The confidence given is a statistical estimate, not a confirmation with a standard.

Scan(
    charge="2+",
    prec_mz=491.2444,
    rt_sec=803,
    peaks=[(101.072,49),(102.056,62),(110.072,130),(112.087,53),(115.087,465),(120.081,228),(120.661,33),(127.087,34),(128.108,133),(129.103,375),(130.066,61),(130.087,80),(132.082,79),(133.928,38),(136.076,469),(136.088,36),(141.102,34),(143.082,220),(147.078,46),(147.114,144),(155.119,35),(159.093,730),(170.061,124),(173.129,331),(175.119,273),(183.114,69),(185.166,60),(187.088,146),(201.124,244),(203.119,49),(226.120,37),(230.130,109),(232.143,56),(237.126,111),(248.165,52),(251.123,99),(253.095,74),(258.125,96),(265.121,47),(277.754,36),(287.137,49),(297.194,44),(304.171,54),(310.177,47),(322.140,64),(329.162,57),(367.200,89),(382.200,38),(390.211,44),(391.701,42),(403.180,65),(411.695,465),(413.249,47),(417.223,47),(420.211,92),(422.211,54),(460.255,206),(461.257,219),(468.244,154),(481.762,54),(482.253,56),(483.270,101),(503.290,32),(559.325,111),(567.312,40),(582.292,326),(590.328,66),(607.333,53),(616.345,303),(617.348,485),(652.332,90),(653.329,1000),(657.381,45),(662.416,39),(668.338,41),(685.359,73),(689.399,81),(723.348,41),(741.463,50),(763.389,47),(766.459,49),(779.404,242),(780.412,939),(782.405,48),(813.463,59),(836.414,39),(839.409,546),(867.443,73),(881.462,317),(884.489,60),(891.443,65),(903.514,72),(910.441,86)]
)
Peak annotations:
y1	147.114
y2	310.177
y3	367.200
y4	468.244
y5	582.292
y6	653.329
y7	839.409
y7 2+	420.211
y8	910.441
b2	143.082
b3	329.162
y1-H2O	129.103
y1-NH3	130.087
y7-NH3 2+	411.695
a2	115.087
int(ANT)	287.137
int(TGY)	322.140
Y immonium	136.076
W immonium	159.093
Sequences that fit:
1. AAWANTGYK 0.99
Modified residues: none
Chemical formula: C45H64N12O13
Calculated mass: 980.4716 Da
Precursor mass error: +2.7 ppm
Intensity explained: 41%
Backbone bonds with an ion: 8 of 8
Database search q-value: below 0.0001
Species: Acididesulfobacillus acetoxydans
Further peaks fit a co-eluting peptide: VTYGVGVER [z=2] - y1 175.119, b2 201.124, y4 460.255, y5 559.325, y6 616.345, y7 779.404

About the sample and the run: Taxon: Acididesulfobacillus acetoxydans. Sample details: strain: DSM 29876; material: cells; medium: anoxic basal medium with glycerol and yeast extract; time: mid-exponential phase; treatment: nitrate as electron acceptor (20 mM nitrate). enzyme=trypsin. The instrument in this experiment was Orbitrap Exploris 480; ions were fragmented by HCD.